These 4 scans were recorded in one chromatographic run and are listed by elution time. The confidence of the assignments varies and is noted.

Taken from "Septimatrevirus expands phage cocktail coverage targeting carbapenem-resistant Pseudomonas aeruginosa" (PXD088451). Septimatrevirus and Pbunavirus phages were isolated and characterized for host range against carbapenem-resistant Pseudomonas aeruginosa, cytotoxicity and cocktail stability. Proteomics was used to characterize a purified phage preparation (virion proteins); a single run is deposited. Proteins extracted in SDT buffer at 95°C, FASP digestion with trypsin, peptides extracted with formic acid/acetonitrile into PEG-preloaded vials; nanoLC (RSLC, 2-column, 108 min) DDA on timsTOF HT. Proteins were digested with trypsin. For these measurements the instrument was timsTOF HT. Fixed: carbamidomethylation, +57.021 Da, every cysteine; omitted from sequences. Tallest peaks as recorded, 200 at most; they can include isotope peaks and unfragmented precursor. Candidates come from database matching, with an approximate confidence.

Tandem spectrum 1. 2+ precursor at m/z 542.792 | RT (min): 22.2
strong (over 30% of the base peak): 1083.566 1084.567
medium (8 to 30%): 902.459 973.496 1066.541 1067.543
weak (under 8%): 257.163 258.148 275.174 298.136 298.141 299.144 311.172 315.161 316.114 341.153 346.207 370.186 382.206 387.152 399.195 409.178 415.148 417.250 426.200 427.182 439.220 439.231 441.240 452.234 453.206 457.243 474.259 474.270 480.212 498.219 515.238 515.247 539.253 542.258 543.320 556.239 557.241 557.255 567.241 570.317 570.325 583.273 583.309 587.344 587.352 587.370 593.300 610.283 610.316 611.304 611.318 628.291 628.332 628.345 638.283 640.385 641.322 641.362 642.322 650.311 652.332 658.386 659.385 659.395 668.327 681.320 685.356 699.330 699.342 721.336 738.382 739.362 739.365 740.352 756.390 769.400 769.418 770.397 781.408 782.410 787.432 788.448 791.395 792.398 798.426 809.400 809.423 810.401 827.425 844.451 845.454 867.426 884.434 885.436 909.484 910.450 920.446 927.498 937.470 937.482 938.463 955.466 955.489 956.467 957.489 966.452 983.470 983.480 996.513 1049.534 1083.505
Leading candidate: no peptide assigned

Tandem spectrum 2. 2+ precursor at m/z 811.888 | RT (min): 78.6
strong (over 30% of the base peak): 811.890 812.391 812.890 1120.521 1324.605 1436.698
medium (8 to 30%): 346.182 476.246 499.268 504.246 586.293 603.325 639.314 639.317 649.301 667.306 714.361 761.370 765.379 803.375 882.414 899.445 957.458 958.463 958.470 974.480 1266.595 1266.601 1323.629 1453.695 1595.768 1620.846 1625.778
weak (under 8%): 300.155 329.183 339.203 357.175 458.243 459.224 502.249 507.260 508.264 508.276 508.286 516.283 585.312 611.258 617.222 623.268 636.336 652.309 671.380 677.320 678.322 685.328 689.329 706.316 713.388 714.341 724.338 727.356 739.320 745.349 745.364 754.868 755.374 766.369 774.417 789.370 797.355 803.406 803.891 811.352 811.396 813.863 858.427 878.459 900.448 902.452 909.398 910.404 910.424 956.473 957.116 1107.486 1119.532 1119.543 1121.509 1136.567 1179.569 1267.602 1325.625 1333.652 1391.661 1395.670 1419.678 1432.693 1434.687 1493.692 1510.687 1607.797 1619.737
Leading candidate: not identified

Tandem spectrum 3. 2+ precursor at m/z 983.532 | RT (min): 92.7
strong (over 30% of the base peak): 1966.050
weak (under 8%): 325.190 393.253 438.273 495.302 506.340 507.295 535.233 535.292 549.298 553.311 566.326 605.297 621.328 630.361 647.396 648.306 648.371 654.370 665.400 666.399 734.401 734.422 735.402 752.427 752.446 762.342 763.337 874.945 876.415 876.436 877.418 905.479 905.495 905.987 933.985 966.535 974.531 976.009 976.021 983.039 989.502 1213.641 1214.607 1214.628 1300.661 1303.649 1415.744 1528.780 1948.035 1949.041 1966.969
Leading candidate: VGPALNLSPQLIN(deam)LMNDR [likely]; or VGPALNLSPQLINLMN(deam)DR [long shot]
The fragments leave the site open.
Assignments (top candidate): 325.190: b4, 438.273: b5, 535.233: y4, 535.292: b6-NH3, 647.396: b7-H2O, 648.306: y5, 648.371: b7-NH3, 665.400: b7, 734.422: b8-H2O, 752.427: b8, 876.415: y7, 877.418: y7+i, 905.479: y16(2+), 905.987: y16(2+)+i, 933.985: y17(2+), 974.531: precursor-H2O(2+), 989.502: y8, 1214.628: y10, 1528.780: y13, 1966.050: precursor

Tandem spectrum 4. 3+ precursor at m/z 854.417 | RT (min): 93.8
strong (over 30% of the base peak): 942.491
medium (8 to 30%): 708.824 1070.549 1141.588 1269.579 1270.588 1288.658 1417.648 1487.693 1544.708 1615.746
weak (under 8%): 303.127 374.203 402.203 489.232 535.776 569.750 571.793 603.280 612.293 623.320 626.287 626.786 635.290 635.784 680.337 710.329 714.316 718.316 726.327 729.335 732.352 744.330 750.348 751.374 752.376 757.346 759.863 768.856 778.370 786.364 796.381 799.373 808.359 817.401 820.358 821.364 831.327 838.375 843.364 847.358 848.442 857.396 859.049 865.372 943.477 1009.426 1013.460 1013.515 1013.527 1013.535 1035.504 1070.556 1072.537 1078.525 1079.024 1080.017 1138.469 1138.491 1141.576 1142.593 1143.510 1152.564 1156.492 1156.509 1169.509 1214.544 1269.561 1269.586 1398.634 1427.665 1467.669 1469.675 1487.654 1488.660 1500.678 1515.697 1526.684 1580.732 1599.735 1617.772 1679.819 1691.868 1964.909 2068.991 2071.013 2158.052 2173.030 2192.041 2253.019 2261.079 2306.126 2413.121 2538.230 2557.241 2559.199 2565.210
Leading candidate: STNVSNN(deam)FGSFLFAGATLDNDQIK [very likely]; or STNVSN(deam)NFGSFLFAGATLDNDQIK [long shot]
The fragments leave the site open.
Assignments (top candidate): 303.127: b3, 374.203: a4, 402.203: b4, 489.232: b5, 603.280: b6, 732.352: y6, 847.358: b8-H2O, 865.372: b8, 1009.426: b10, 1138.469: b11-H2O, 1156.492: b11, 1269.579: b12, 1270.588: b12+i, 1398.634: b13-H2O, 1469.675: b14-H2O, 1487.693: b14, 1526.684: b15-H2O, 1544.708: b15, 1615.746: b16, 1679.819: y16-NH3